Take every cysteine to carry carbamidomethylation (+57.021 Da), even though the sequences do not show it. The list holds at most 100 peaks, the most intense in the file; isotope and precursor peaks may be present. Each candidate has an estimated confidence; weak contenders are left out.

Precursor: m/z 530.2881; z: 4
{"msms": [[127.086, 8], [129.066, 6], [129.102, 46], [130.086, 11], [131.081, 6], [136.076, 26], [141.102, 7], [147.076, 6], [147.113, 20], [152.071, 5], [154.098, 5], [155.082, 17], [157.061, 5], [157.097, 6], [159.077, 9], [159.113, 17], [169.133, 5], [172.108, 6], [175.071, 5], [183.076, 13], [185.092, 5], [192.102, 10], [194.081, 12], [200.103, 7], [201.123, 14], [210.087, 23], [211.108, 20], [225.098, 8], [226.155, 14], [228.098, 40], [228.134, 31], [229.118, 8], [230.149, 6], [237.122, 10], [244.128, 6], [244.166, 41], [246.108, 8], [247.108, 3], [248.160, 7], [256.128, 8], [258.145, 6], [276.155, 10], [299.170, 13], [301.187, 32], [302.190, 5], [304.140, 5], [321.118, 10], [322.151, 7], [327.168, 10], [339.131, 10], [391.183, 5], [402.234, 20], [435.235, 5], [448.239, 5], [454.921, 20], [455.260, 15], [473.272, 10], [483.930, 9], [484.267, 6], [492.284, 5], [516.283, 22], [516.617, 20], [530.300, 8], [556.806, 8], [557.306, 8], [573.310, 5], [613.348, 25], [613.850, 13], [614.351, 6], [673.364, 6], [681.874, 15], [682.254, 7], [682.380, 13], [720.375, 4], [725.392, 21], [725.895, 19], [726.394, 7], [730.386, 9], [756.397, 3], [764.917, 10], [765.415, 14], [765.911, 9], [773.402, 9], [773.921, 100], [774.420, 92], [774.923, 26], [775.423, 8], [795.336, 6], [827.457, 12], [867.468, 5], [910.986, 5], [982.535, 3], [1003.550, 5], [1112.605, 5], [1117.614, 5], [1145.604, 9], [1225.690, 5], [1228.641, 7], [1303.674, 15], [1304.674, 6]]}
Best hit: VQASSVPSHLERPSAVATGPK
Probability correct: 99%
Modifications: none; Molecular formula: C91H152N28O30; Bond coverage: 14 of 20; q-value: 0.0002; Protein match: Uncharacterized protein (TDE_0843, Q73PF6); Position in protein: 213-233; Order not shown by the fragments: V1-Q2, S4-V6, P13-V16
Fragment matches:
int(GP-CO)	127.086
y1-H2O	129.102
y1-NH3	130.086
int(AS-CO)	131.081
int(SS-CO)	147.076
y1	147.113
int(GP)	155.082
int(SS-H2O)	157.061
int(PS-CO)	157.097
int(AS)	159.077
int(QA-CO)	172.108
int(SS)	175.071
int(PS)	185.092
int(QA)	200.103
b2-NH3	211.108
int(SH)	225.098
y2-H2O	226.155
int(ASS-H2O)	228.098
b2	228.134
y2	244.166
int(ASS)	246.108
int(PSA)	256.128
int(SAV)	258.145
b3	299.170
y3	301.187
y3 iso1	302.190
int(PSH-H2O)	304.140
int(PSH)	322.151
int(ATGP)	327.168
y4	402.234
int(PSHL)	435.235
y13 3+	454.921
y5	473.272
y14 3+	483.930
y14 3+ iso1	484.267
y10 2+	492.284
y15 3+	516.283
y15 3+ iso1	516.617
y11 2+	556.806
y11 2+ iso1	557.306
y12 2+	613.348
y12 2+ iso1	613.850
y12 2+ iso2	614.351
y13-NH3 2+	673.364
y13 2+	681.874
y13 2+ iso1	682.380
int(PSHLER)	720.375
y14 2+	725.392
y14 2+ iso1	725.895
y14 2+ iso2	726.394
y15-H2O 2+	764.917
y15-H2O 2+ iso1	765.415
y15-H2O 2+ iso2	765.911
y15 2+	773.921
y15 2+ iso1	774.420
y15 2+ iso2	774.923
y15 2+ iso3	775.423
y9	827.457
y11	1112.605
y12	1225.690

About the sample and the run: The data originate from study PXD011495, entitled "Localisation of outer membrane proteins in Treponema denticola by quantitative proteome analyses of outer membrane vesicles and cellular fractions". The sample analysed here came from Treponema denticola ATCC 35405. Sample conditions: strain: ATCC 35405. Digested with trypsin. Acquired on Q Exactive.